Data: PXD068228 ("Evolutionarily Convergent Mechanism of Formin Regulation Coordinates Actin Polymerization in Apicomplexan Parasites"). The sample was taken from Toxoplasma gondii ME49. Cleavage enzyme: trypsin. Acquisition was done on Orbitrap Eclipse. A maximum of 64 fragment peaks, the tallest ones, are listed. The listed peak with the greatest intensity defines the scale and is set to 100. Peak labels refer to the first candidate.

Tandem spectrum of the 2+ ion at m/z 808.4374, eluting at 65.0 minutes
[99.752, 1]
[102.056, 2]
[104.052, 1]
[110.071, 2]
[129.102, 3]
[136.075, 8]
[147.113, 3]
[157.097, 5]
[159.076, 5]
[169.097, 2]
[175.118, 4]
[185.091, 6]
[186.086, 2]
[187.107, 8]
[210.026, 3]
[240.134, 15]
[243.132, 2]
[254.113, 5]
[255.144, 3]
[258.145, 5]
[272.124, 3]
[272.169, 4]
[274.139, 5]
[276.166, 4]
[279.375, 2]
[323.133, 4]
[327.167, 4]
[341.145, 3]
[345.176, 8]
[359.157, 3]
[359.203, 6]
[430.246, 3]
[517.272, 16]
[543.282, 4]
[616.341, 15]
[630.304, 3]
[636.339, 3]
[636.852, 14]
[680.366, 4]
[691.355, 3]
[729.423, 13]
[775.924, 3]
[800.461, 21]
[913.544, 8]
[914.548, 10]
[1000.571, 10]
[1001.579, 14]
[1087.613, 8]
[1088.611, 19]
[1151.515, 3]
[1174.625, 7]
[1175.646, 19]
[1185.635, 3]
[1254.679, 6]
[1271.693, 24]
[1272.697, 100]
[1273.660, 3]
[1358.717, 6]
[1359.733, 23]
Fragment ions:
159.076  b2
175.118  y1
240.134  b3-18
254.113  int(SPS-18)
255.144  y2-17
258.145  b3
272.124  int(SPS)
272.169  y2
274.139  int(SVS)
327.167  b4-18
345.176  b4
359.157  int(SPSS)
359.203  y3
430.246  y4
517.272  y5
616.341  y6
729.423  y7
800.461  y8
913.544  y9
1000.571  y10
1087.613  y11
1174.625  y12
1254.679  y13-17
1271.693  y13
1358.717  y14
Candidates, best first: {"ASVSPSSSLALVSASPR": "99%"}
Modified residues: none | Monoisotopic mass: 1614.8577 Da | Precursor error: +1.6 ppm | Bonds covered: 15 of 16 | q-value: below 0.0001 | Protein match: PHD-finger domain-containing protein (TGME49_224260, S8EU48) | Taxon: Toxoplasma gondii | Measured neutral mass: 1614.860 Da | Stretches of unproven order: A1-S2